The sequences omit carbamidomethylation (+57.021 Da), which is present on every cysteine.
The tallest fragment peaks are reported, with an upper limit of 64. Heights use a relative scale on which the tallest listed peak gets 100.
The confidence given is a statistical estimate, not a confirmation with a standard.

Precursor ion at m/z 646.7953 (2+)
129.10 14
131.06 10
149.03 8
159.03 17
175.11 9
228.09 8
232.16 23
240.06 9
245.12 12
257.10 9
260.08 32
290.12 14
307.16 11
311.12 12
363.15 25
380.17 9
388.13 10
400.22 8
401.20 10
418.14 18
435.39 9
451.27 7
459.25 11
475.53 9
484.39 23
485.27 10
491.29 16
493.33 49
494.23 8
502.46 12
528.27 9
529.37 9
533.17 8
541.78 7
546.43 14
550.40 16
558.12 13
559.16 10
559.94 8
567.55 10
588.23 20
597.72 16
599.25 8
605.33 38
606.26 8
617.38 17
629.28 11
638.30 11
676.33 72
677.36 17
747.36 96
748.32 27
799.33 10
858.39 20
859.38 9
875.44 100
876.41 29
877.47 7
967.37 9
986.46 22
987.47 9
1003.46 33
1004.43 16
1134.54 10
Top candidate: SAMQQAANQMGR (0.99)
Modifications: none
Calculated mass: 1291.5761 Da
Precursor error: -0.1 ppm
Measured neutral mass: 1291.576 Da
Residues the ladder does not order: S1-A2
Interpreted peaks: y(1) = 175.11 | y(2) = 232.16 | y(3) = 363.15 | y(4) = 491.29 | y(5) = 605.33 | y(6) = 676.33 | y(7) = 747.36 | y(8) = 875.44 | y(9) = 1003.46 | y(9)^2+ = 502.46 | y(10) = 1134.54 | b(2) = 159.03 | b(3) = 290.12 | b(4) = 418.14 | b(6) = 617.38 | y(5)-17 = 588.23 | y(8)-17 = 858.39 | y(9)-17 = 986.46 | b(4)-18 = 400.22 | b(4)-17 = 401.20 | b(5)-18 = 528.27 | b(6)-18 = 599.25 | a(2) = 131.06 | y(5) M+1 = 606.26 | y(6) M+1 = 677.36 | y(7) M+1 = 748.32 | y(8)-17 M+1 = 859.38 | y(8) M+1 = 876.41 | y(9)-17 M+1 = 987.47 | y(9) M+1 = 1004.43

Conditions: Enzymatic digestion was performed using trypsin. Fragmentation was carried out by HCD, with Orbitrap Fusion as the instrument. Expect fragment mass errors of up to 0.5 m/z.